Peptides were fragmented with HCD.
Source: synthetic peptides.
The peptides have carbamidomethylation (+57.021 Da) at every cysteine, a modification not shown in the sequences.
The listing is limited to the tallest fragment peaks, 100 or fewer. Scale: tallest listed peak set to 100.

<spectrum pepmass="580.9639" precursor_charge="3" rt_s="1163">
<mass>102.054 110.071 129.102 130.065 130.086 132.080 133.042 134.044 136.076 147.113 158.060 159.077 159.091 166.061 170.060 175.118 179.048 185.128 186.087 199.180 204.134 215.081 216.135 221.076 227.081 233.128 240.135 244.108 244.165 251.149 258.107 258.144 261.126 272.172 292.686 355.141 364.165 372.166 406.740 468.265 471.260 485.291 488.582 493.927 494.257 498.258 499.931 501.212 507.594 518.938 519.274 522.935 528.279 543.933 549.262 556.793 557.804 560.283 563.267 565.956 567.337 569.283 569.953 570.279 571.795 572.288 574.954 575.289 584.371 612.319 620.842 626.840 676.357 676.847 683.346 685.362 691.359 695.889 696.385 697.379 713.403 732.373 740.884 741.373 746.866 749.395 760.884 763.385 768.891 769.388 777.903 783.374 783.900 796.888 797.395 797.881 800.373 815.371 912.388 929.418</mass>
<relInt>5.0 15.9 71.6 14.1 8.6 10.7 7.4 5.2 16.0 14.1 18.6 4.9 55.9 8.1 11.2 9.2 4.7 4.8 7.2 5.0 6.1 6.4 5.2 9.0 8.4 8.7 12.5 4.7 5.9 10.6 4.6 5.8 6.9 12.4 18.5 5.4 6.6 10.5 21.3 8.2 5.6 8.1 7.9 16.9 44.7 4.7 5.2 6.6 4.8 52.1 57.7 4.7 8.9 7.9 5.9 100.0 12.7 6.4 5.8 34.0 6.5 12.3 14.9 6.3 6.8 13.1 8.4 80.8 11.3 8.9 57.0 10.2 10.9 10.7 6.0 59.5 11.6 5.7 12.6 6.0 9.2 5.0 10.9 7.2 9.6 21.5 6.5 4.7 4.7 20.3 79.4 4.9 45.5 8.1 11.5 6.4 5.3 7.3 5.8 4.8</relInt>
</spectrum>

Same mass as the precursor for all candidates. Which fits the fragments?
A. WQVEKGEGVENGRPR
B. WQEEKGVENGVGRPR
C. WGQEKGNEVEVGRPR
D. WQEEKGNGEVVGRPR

Answer: C

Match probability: 99%
Ions assigned: 102.054 Imm-E | 159.091 Imm-W | 175.118 y1 | 186.087 GQ internal | 240.135 EK-H2O internal | 244.108 b2 | 258.107 QE internal | 258.144 EK internal | 272.172 y2 | 292.686 y5^2+ | 355.141 b3-NH3 | 372.166 b3 | 406.740 y7^2+ | 468.265 y4-NH3 | 471.260 y8^2+ | 485.291 y4 | 499.931 y13^3+ | 501.212 b4 | 518.938 y14^3+ | 519.274 y9-H2O^2+ | 528.279 y9^2+ | 556.793 y10^2+ | 567.337 y5-NH3 | 574.954 precursor-H2O^3+ | 575.289 precursor-NH3^3+ | 584.371 y5 | 612.319 y11-NH3^2+ | 620.842 y11^2+ | 676.357 y12-H2O^2+ | 676.847 y12-NH3^2+ | 685.362 y12^2+ | 696.385 y6-NH3 | 713.403 y6 | 740.884 y13-NH3^2+ | 749.395 y13^2+ | 768.891 y14-H2O^2+ | 769.388 y14-NH3^2+ | 777.903 y14^2+ | 783.900 b14^2+ | 800.373 b7 | 912.388 b8-NH3 | 929.418 b8